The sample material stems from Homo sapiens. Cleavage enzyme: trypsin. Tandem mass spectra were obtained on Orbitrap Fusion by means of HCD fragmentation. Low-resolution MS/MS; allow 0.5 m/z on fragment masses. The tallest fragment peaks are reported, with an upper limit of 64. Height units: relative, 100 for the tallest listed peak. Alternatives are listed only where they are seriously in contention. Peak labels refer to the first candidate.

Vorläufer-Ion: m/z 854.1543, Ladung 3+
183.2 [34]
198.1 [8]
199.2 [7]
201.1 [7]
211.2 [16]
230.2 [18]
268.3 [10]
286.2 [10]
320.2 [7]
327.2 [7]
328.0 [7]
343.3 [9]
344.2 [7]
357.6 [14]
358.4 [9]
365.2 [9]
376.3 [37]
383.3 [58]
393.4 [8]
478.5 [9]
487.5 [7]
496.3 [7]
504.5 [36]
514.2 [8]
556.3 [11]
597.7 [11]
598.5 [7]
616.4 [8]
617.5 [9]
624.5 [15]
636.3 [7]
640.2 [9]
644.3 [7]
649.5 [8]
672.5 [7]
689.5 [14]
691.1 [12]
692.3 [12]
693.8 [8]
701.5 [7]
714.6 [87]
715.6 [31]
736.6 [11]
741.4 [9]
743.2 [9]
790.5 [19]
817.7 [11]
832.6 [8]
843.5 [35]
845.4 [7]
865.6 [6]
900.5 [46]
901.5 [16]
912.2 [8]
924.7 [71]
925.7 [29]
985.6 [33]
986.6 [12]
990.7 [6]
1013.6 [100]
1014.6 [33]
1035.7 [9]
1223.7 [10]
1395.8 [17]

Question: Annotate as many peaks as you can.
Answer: 376.3 (y1 +K(tmt)); 504.5 (y2 +Q); 617.5 (y3 +I); 714.6 (y4 +P); 924.7 (y6 +PL); 393.4 (b1 +(tmt)-Y); 843.5 (b5); 900.5 (b6 +G); 1013.6 (b7 +L); 1223.7 (b9 +PI); 1395.8 (b11 +GD); 487.5 (y2-NH3); 1035.7 (y7-NH3); 624.5 (b3-NH3); 689.5 (b11-H2O^2+); 985.6 (a7); 715.6 (y4 isotope); 901.5 (b6 isotope); 925.7 (y6 isotope); 1014.6 (b7 isotope)

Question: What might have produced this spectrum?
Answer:
  (tmt)-YFTSDGLPIGDLQPLPIQK(tmt): secure